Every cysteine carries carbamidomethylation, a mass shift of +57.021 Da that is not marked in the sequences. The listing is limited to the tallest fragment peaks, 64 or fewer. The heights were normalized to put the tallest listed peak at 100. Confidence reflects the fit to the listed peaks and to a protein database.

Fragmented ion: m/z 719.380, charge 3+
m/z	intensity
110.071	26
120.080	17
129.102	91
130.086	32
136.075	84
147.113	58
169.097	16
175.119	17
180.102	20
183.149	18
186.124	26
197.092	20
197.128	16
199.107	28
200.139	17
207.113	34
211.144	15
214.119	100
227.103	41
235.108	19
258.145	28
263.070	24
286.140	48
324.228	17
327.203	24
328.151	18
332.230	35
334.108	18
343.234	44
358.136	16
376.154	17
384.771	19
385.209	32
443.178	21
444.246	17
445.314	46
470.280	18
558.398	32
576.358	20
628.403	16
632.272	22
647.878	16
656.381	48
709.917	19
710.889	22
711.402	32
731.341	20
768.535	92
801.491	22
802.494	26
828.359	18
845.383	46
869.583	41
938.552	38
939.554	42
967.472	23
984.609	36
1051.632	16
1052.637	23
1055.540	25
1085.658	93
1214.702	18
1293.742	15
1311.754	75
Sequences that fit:
#1 VNLM[+15.9949]DAANPETDTPIIIGKK (prob. 0.99)
Modifications: oxidation on M4
Elemental formula: C93H158N24O32S
Share of listed intensity explained: 59%
Cleavages seen: 13 of 19
Neutral mass: 2155.118 Da
Peak assignments:
| m/z | ion |
|---|---|
| 147.113 | y1 |
| 332.230 | y3 |
| 445.314 | y4 |
| 558.398 | y5 |
| 768.535 | y7 |
| 384.771 | y7++ |
| 869.583 | y8 |
| 984.609 | y9 |
| 1085.658 | y10 |
| 1214.702 | y11 |
| 1311.754 | y12 |
| 656.381 | y12++ |
| 214.119 | b2 |
| 327.203 | b3 |
| 731.341 | b7 |
| 845.383 | b8 |
| 129.102 | y1-H2O |
| 130.086 | y1-NH3 |
| 1293.742 | y12-H2O |
| 197.092 | b2-NH3 |
| 828.359 | b8-NH3 |
| 186.124 | a2 |
| 183.149 | int. PI-CO |
| 199.107 | int. TP |
| 211.144 | int. PI |
| 227.103 | int. PE |
| 263.070 | int. M[+15.9949]D |
| 324.228 | int. PII |
| 328.151 | int. PET |
| 334.108 | int. M[+15.9949]DA |
| 376.154 | int. LM[+15.9949]D |
| 443.178 | int. PETD |

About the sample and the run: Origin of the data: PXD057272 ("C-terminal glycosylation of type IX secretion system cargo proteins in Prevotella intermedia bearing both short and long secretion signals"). This sample is of Prevotella intermedia ATCC 25611 = DSM 20706 origin. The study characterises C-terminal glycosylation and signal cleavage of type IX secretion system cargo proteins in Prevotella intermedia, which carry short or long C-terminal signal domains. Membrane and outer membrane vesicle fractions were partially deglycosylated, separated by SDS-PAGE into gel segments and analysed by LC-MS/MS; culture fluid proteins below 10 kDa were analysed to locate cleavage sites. Sample details: strain: ATCC 25611; medium: brain-heart infusion and tryptic soy broth with hemin, vitamin K and cysteine; time: 24 h growth. The protease here was trypsin. The data come from Orbitrap Fusion Lumos.